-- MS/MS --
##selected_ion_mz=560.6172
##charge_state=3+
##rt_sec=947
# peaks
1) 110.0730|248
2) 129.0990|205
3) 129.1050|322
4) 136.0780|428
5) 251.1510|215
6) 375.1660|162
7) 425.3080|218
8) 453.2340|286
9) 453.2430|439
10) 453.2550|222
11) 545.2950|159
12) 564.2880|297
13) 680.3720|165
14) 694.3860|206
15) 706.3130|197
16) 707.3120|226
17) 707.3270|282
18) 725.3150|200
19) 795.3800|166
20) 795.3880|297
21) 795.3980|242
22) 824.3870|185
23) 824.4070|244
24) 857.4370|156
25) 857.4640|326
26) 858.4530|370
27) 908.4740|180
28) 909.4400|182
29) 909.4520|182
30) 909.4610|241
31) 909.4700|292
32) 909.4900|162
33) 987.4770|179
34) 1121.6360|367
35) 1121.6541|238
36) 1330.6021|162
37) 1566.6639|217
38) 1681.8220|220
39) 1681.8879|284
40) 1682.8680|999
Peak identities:
- 453.2430: y4+
- 694.3860: y6+
- 857.4640: y7+
- 251.1510: b2+
- 564.2880: y5-NH3+
- 706.3130: b6-H2O+
- 707.3120: b6-NH3+
- 110.0730: Imm-H
- 136.0780: Imm-Y
Interpretation: IHEDQTVYIQPSHL
Certainty: 90%
Modifications: none
Molecular formula: C75H114N20O24
Calculated monoisotopic mass: 1678.8315 Da
Intensity explained: 25%
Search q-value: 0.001
Protein's organism: Homo sapiens
Residues the ladder does not order: I1-H2, E3-V7, I9-Q10, P11-L14

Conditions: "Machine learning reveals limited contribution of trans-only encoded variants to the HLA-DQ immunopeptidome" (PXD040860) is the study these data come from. Origin (species): Homo sapiens. Experimental condition: run type: fraction series; strain: IHW09052; material: HLA-homozygous B lymphoblastoid cells; medium: RPMI with 15% fetal bovine serum and sodium pyruvate; extract: HLA-DQ-bound peptides (SPVL3 antibody affinity eluate); fraction: RP-HPLC fraction 20. Protease: none. For these measurements the instrument was TripleTOF 5600.